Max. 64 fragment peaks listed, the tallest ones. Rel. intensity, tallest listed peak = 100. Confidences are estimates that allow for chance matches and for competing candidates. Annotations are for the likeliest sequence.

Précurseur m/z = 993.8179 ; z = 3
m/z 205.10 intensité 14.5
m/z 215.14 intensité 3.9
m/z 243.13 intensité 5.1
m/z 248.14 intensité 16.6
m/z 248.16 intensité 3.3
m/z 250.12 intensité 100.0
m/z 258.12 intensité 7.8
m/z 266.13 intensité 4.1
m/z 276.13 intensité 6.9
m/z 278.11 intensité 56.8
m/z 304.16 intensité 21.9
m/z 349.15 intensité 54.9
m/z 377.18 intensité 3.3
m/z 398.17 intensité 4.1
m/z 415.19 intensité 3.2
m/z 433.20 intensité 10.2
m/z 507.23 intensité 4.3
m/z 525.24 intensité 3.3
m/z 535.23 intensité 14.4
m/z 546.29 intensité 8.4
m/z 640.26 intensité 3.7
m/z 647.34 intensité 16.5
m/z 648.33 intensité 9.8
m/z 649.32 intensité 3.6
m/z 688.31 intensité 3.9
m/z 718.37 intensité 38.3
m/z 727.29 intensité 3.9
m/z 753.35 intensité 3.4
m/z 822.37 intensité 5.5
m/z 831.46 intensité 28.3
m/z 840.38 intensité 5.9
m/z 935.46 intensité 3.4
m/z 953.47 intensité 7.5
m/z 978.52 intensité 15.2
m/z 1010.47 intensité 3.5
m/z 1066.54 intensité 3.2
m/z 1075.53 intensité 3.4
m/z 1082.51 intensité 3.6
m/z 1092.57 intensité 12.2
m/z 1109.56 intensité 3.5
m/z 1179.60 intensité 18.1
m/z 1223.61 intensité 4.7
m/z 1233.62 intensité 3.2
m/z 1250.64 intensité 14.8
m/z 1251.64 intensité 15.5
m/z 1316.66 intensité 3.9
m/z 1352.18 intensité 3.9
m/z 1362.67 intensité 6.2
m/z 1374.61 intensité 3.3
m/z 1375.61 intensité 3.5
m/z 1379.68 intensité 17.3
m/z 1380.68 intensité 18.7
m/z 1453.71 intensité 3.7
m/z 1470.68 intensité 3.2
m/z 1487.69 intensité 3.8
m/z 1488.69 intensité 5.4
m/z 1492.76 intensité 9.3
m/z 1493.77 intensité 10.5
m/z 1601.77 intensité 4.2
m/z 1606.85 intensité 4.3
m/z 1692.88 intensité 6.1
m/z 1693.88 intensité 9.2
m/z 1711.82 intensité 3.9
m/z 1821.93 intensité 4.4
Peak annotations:
- 215.14: TI internal
- 243.13: IE internal
- 250.12: a2
- 258.12: AW internal
- 266.13: HQ internal
- 278.11: b2
- 304.16: y2
- 349.15: b3
- 415.19: y3-H2O
- 433.20: y3
- 507.23: a4
- 535.23: b4
- 546.29: y4
- 647.34: y5
- 718.37: y6
- 831.46: y7
- 978.52: y8
- 1092.57: y9
- 1179.60: y10
- 1233.62: y11-NH3
- 1250.64: y11
- 1251.64: y11 iso1
- 1374.61: b12
- 1375.61: b12 iso1
- 1379.68: y12
- 1380.68: y12 iso1
- 1487.69: b13
- 1488.69: b13 iso1
- 1492.76: y13
- 1493.77: y13 iso1
- 1692.88: y15
- 1693.88: y15 iso1
Plausible peptides:
  (cam)-GYAWLDTGTHQSLIEASNFIATIEER, probability 75%
  anything else, probability 25%
Observed mass: 2978.432 Da

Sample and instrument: Taxonomy: Escherichia coli. The peptides come from proteins digested with trypsin. Instrument: Q Exactive, HCD.